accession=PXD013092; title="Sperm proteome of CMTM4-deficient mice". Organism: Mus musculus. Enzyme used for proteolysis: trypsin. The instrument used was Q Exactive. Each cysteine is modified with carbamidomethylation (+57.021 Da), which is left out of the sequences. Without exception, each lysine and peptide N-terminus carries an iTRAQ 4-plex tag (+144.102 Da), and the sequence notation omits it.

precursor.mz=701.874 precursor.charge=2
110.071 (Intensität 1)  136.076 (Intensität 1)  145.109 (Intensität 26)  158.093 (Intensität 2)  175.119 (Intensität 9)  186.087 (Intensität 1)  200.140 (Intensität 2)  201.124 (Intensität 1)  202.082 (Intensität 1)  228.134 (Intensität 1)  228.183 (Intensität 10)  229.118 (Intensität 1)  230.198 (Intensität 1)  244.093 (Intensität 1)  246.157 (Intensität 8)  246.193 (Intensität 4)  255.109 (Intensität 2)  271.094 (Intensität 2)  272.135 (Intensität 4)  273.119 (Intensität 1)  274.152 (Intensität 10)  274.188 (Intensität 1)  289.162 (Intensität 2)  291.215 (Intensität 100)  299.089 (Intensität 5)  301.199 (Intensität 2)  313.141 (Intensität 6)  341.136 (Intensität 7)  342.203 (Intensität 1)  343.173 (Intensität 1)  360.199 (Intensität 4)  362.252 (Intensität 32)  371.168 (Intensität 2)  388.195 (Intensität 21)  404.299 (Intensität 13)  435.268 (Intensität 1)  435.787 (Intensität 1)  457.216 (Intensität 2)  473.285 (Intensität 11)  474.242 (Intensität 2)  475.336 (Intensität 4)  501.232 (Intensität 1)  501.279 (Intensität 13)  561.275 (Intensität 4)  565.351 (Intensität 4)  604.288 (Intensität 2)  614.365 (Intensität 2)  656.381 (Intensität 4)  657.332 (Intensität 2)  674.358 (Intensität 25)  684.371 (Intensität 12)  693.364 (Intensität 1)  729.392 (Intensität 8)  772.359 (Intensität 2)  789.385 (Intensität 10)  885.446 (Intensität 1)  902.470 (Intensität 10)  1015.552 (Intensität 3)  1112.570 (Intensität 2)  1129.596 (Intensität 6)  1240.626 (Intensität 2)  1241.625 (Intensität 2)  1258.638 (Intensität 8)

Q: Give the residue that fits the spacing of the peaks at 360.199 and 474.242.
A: That is a gap of 114.043, so it matches asparagine (N) (residue mass 114.043).

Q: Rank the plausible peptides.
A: ENIIDLSNANR
Match confidence: 0.99

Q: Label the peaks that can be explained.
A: 145.11 -> intact tag | 158.09 -> y1-NH3 | 175.12 -> y1 | 246.16 -> a1 | 255.11 -> internal SNA-H2O | 272.14 -> y2-NH3 | 273.12 -> internal SNA | 274.15 -> b1 | 289.16 -> y2 | 342.20 -> internal IID | 343.17 -> y3-NH3 | 360.20 -> y3 | 371.17 -> b2-NH3 | 388.20 -> b2 | 457.22 -> y4-NH3 | 473.29 -> a3 | 474.24 -> y4 | 501.28 -> b3 | 561.28 -> y5 | 614.37 -> b4 | 657.33 -> y6-NH3 | 674.36 -> y6 | 693.36 -> precursor-NH3²⁺ | 729.39 -> b5 | 772.36 -> y7-NH3 | 789.39 -> y7 | 885.45 -> y8-NH3 | 902.47 -> y8 | 1015.55 -> y9 | 1112.57 -> y10-NH3 | 1129.60 -> y10

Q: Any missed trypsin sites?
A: Missed sites: 0.

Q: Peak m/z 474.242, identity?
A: m/z 474.242, ion y4, the last 4 residues (NANR), charge 1+.

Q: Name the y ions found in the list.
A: y1, y2, y3, y4, y5, y6, y7, y8, y9 and y10.